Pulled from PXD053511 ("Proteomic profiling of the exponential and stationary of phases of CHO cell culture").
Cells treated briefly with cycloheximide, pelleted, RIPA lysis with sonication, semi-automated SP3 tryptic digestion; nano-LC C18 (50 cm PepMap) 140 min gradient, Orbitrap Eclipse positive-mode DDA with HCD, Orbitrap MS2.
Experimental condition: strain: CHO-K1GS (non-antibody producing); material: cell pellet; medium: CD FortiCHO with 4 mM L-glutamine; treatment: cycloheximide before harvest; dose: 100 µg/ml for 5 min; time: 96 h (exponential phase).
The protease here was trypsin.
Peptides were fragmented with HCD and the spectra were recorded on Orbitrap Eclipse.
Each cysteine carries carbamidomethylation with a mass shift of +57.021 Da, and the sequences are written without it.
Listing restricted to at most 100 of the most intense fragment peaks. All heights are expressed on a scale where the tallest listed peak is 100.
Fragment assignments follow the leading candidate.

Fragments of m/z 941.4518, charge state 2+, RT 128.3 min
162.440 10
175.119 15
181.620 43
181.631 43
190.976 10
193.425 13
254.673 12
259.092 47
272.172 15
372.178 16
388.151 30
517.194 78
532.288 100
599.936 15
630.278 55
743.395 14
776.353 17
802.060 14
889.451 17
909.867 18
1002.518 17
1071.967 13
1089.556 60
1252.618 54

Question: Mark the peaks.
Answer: 532.29 -> y4, 517.19 -> b4, 1089.56 -> y9, 630.28 -> b5, 1252.62 -> y10, 259.09 -> EE internal, 388.15 -> b3, 776.35 -> y6, 1002.52 -> y8, 372.18 -> EEL internal, 272.17 -> y2, 175.12 -> y1

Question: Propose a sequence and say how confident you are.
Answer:
1) [Gln->pyro-Glu]-QFEELYSLLEDPYPR, very strong